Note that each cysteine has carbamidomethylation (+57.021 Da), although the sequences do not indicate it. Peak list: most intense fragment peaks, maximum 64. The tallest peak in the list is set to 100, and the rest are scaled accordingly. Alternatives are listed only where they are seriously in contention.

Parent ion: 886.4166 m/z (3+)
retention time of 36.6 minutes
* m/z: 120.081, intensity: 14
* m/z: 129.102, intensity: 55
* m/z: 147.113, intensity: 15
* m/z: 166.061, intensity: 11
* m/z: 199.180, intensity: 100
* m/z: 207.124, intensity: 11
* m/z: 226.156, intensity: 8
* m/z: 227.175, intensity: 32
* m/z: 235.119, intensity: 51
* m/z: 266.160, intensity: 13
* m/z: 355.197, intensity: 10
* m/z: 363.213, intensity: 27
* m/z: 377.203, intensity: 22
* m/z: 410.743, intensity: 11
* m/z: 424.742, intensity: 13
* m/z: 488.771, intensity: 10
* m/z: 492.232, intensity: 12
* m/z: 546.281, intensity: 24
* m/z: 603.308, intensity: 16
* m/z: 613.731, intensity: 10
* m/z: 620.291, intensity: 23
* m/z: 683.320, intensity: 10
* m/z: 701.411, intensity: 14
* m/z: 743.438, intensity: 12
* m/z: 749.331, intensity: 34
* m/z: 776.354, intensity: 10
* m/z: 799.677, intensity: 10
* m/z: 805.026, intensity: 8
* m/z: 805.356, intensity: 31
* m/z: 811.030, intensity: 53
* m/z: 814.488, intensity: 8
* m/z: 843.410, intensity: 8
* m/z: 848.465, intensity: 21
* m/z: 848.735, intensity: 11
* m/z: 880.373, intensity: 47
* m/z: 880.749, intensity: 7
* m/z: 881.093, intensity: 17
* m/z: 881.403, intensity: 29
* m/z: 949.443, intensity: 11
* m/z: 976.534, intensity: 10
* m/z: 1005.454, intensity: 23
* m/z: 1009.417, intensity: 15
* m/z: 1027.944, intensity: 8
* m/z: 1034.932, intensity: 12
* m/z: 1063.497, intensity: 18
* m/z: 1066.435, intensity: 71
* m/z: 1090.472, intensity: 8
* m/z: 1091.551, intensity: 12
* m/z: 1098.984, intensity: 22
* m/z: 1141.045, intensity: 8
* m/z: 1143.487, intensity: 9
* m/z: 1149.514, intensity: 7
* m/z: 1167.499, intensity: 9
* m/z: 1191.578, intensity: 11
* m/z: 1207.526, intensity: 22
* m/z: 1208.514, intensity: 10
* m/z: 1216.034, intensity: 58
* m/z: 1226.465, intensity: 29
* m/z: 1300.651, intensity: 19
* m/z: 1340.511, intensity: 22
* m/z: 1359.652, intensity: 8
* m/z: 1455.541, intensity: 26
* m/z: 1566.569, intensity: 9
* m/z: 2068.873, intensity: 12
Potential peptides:
  LLPHKPQLFQDNCGEMEQDTEK 99%
Theoretical neutral mass: 2656.2261 Da
Error: +0.7 ppm
Matched intensity: 68%
Bond coverage: 16 of 21
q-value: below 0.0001
Taxon: Mus musculus
Observed mass: 2656.228 Da
Marked peaks:
* 120.08 = imm. F
* 129.10 = y1-18
* 147.11 = y1
* 199.18 = a2
* 207.12 = internal PH-28
* 226.16 = internal KP
* 227.18 = b2
* 235.12 = internal PH
* 266.16 = internal HK
* 363.21 = internal PHK
* 377.20 = y3
* 492.23 = y4
* 613.73 = y10(2+)
* 620.29 = y5
* 701.41 = internal PHKPQL
* 749.33 = y6
* 811.03 = y20(3+)
* 814.49 = b7
* 880.37 = y7
* 880.75 = prec-17(3+)
* 1009.42 = y8
* 1034.93 = y17(2+)
* 1066.44 = y9
* 1090.47 = y18-17(2+)
* 1098.98 = y18(2+)
* 1167.50 = y19(2+)
* 1207.53 = y20-17(2+)
* 1216.03 = y20(2+)
* 1226.47 = y10
* 1340.51 = y11
* 1455.54 = y12
* 1566.57 = y13-17
* 2068.87 = y17

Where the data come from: Organisms in this study: Homo sapiens and Mus musculus. Sample details: strain: C57BL/6; material: cerebellum; genotype: wild type; extract: whole tissue lysate (8 M urea); method: Orbitrap Exploris 480. For digestion, trypsin was used. How were the ions fragmented? By HCD.